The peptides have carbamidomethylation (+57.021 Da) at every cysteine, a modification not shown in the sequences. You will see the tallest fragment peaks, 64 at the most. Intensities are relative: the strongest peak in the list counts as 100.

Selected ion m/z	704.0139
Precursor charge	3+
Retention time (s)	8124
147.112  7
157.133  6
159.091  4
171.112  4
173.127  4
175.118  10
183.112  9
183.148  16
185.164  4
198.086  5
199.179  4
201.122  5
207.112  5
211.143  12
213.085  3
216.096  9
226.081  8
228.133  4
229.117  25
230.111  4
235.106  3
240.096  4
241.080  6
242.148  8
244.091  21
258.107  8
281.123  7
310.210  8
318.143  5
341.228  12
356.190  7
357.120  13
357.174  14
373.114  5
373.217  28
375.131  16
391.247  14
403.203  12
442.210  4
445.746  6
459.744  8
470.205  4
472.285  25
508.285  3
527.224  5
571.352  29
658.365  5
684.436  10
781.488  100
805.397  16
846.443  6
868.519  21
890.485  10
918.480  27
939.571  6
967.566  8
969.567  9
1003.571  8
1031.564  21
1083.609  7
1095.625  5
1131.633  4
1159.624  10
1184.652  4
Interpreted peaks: 175.118 = y1+, 373.217 = y3+, 472.285 = y4+, 571.352 = y5+, 684.436 = y6+, 781.488 = y7+, 391.247 = y7++, 868.519 = y8+, 969.567 = y9+, 1083.609 = y10+, 1184.652 = y11+, 244.091 = b2+, 375.131 = b3+, 356.190 = y3-NH3+, 228.133 = y4-NH3++, 226.081 = b2-H2O+, 357.120 = b3-H2O+, 470.205 = b4-H2O+, 527.224 = b5-H2O+, 216.096 = a2+, 171.112 = internal IG, 183.148 = internal PL-CO, 207.112 = internal SF-CO, 211.143 = internal PL, 235.106 = internal SF, 310.210 = internal PLV, 318.143 = internal IGM(ox)
Possible sequences: {"ENMIGM(ox)SFTNTSPLVVPTR": "confident, 99%"}
Modified residues: oxidation on M6
Monoisotopic mass: 2109.0235 Da
Precursor error: -1.7 ppm
Share of listed intensity explained: 57%
Source protein: Uncharacterized oxidoreductase YjmC-like (LOC115587339, A0A671UD72)
Species: Sparus aurata
Neutral mass: 2109.020 Da
Order not shown by the fragments: E1-N2, I4-F8, P17-T18

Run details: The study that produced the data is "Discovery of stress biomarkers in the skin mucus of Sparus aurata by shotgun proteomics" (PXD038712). Origin (species): Sparus aurata. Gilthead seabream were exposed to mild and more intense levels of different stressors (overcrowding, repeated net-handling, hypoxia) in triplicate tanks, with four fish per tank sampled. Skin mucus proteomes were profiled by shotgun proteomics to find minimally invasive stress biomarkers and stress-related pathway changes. Sample details: material: skin mucus; treatment: hypoxia. enzyme=trypsin. Source instrument: Q Exactive.